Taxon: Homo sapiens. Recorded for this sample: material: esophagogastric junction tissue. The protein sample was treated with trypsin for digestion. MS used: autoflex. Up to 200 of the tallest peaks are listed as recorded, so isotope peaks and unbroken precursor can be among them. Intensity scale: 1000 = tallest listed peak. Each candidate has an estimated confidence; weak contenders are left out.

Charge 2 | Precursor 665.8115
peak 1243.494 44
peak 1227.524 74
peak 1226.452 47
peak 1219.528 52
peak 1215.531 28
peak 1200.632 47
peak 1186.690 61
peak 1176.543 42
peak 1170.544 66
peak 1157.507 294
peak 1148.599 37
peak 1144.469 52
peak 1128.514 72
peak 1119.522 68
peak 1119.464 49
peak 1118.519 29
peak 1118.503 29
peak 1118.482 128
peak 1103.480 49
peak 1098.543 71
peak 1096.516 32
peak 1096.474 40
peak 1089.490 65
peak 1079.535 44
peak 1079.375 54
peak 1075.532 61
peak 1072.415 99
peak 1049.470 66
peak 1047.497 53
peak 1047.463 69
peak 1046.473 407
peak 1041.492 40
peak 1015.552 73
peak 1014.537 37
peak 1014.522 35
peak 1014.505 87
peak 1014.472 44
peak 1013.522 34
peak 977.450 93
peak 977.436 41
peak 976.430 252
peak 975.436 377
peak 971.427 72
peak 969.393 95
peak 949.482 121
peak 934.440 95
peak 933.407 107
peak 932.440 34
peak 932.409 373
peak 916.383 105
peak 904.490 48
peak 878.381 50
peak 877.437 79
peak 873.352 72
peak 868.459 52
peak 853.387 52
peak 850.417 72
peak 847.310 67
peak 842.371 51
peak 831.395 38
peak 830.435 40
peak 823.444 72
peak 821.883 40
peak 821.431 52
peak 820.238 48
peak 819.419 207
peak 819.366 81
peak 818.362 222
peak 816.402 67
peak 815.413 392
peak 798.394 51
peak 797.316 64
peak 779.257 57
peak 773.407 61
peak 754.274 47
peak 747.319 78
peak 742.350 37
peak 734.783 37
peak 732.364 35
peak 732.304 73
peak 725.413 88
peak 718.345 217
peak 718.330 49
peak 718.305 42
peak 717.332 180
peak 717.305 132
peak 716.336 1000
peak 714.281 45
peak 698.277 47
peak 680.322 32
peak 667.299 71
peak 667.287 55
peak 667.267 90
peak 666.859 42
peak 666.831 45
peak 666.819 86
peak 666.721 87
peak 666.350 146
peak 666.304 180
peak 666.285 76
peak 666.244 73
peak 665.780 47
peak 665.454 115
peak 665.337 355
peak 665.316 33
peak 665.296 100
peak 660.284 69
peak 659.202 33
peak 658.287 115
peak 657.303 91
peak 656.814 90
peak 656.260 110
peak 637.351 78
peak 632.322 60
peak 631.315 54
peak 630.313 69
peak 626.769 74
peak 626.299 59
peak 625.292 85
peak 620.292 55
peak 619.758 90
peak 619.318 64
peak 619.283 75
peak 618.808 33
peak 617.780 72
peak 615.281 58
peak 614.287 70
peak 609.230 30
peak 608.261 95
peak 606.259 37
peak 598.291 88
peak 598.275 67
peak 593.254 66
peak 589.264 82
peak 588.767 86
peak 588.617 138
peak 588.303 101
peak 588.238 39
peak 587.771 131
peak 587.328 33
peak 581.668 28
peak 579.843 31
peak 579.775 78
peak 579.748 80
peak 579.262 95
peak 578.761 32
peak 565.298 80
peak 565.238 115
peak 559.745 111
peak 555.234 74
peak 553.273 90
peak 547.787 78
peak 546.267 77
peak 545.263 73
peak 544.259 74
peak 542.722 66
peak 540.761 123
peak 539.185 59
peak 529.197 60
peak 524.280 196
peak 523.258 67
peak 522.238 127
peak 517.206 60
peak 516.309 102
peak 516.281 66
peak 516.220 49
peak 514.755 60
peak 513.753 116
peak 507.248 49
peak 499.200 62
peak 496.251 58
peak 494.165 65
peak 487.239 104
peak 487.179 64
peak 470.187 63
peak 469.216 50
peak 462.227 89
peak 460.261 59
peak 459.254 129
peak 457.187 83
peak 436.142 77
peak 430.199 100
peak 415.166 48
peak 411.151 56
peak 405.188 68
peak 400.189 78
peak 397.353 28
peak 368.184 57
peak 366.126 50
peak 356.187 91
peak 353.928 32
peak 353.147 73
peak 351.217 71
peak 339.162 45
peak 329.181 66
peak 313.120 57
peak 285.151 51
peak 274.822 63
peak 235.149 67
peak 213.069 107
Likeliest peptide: GVQAC[Carbamidomethyl]VPC[Carbamidomethyl]GPGTK (very strong)
Modified residues: carbamidomethylation on C5 and carbamidomethylation on C8 | Elemental formula: C54H91N17O18S2 | Error: -6.4 ppm | Share of listed intensity explained: 20% | Protein: Endosome/lysosome-associated apoptosis and autophagy regulator 1 (ELAPOR1, Q6UXG2) | Protein's organism: Homo sapiens | Neutral mass: 1329.608 Da | Order not shown by the fragments: G1-V2, G9-K13
Matched peaks: 285.151 -> b3 | 339.162 -> b4-NH3 | 356.187 -> b4 | 459.254 -> y5 | 460.261 -> y5 isotope | 499.200 -> b5-NH3 | 516.220 -> b5 | 578.761 -> y11-H2O^2 | 579.262 -> y11-NH3^2 | 587.771 -> y11^2 | 619.283 -> y6 | 656.814 -> precursor-H2O^2 | 657.303 -> precursor-NH3^2 | 716.336 -> y7 | 815.413 -> y8 | 975.436 -> y9 | 1046.473 -> y10 | 1157.507 -> y11-NH3